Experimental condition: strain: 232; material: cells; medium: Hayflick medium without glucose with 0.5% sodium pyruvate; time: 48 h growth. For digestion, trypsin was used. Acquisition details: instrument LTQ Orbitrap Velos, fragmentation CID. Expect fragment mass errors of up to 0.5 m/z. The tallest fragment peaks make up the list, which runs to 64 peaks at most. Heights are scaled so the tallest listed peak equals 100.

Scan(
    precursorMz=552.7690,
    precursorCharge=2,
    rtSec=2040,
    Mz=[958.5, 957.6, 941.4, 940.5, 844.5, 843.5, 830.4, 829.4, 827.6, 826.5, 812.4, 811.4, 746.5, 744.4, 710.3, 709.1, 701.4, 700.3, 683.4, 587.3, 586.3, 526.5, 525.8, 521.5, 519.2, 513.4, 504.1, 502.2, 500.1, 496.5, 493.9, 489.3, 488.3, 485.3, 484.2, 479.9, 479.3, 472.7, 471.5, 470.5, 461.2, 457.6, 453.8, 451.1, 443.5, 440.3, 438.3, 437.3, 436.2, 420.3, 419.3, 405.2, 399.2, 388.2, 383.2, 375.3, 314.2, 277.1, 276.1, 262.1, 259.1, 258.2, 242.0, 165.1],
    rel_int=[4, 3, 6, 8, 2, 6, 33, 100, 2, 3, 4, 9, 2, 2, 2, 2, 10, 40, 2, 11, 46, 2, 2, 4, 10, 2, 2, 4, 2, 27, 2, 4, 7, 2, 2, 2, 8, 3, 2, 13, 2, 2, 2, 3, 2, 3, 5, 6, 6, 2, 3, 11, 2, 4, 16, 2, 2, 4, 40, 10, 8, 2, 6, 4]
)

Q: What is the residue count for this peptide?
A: 9 residues long.

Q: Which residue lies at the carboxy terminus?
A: That is lysine (K).

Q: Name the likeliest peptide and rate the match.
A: FQENPNIDK
Confidence in the match: near certain, 99%
Not ruled out: none in contention

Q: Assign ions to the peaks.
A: 829.4 y7, 586.3 y5, 700.3 y6, 276.1 b2, 830.4 y7 iso1, 470.5 y8-H2O 2+, 405.2 b3, 587.3 y5 iso1, 701.4 y6 iso1, 262.1 y2, 519.2 b4, 811.4 y7-H2O, 259.1 b2-NH3, 479.3 y8 2+, 843.5 b7, 958.5 b8, 388.2 b3-NH3, 502.2 b4-NH3, 957.6 y8, 844.5 b7 iso1, 375.3 y3

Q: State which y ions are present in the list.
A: y2, y3, y5, y6, y7 and y8.

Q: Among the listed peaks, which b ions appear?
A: b2, b3, b4, b7 and b8.

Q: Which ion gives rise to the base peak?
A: The signal at m/z 829.4 is annotated y7: the last 7 residues (ENPNIDK), charge 1+.

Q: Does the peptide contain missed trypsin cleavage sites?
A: It has none.